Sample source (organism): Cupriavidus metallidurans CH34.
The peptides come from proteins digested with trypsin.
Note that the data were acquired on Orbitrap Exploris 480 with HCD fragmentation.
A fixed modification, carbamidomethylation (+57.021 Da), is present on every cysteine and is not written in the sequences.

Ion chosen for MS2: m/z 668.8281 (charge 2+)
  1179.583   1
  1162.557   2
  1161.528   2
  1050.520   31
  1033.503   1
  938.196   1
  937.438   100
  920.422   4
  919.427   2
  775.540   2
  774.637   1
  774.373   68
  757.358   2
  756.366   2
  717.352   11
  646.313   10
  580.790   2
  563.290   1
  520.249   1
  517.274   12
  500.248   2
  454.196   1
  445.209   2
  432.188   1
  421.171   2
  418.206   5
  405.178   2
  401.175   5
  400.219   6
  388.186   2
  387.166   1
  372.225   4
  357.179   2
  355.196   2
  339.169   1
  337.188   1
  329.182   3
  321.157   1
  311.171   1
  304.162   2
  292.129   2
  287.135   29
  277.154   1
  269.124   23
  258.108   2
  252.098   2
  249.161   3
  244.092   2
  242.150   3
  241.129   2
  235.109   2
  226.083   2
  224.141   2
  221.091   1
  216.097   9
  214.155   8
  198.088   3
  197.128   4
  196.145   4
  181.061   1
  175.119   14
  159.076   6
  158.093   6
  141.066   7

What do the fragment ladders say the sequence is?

The precursor has m/z 668.8281 and charge 2+, which gives a neutral mass of 1335.642 Da.

y fragments, read from the C-terminus, starting with one water and one proton (19.018):
y1 175.119: +156.101 = R
y2 304.162: +129.043 = E
y3 418.206: +114.044 = N
y4 517.274: +99.068 = V
y5 646.313: +129.039 = E
y6 717.352: +71.039 = A
y7 774.373: +57.021 = G
y8 937.438: +163.065 = Y
y9 1050.520: +113.082 = L/I
Subtract the last y ion from the whole peptide (MH+): 286.13 = unidentified residues

The b-ion series, read from the N-terminus, with a start of 1.007 (one proton):
b2 159.076: +158.069 = maybe A + S, or G + T; order not shown
b3 287.135: +128.059 = Q
b4 400.219: +113.084 = L/I
b ion 1033.503: +633.284 = unidentified residues
Difference between MH+ less water and the last b ion: 285.14 = maybe E + R, or V + W; order not shown

Reading, N- to C-terminus: <gap 158.069>QLYGAEVNER (unresolved stretches are given as masses). L stands for leucine or isoleucine, which have the same mass.

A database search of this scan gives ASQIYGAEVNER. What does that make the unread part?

The gap of 158.069 is AS, calculated 158.069.
Peptide mass: 1335.642 Da (calculated).

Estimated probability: 99%
Explained peaks: 141.066 b2-H2O, 158.093 y1-NH3, 159.076 b2, 175.119 y1, 198.088 internal SQ-H2O, 214.155 internal QI-CO, 216.097 internal SQ, 221.091 internal YG, 226.083 internal NE-H2O, 242.150 internal QI, 244.092 internal NE, 249.161 internal IY-CO, 258.108 internal GAE, 269.124 b3-H2O, 277.154 internal IY, 287.135 b3, 292.129 internal YGA, 304.162 y2, 311.171 internal SQI-H2O, 329.182 internal SQI, 357.179 internal GAEV, 372.225 a4, 400.219 b4, 401.175 y3-NH3, 418.206 y3, 421.171 internal YGAE, 500.248 y4-NH3, 517.274 y4, 580.790 y10-H2O^2+, 646.313 y5, 717.352 y6, 756.366 y7-H2O, 774.373 y7, 919.427 y8-H2O, 937.438 y8, 1033.503 b10, 1050.520 y9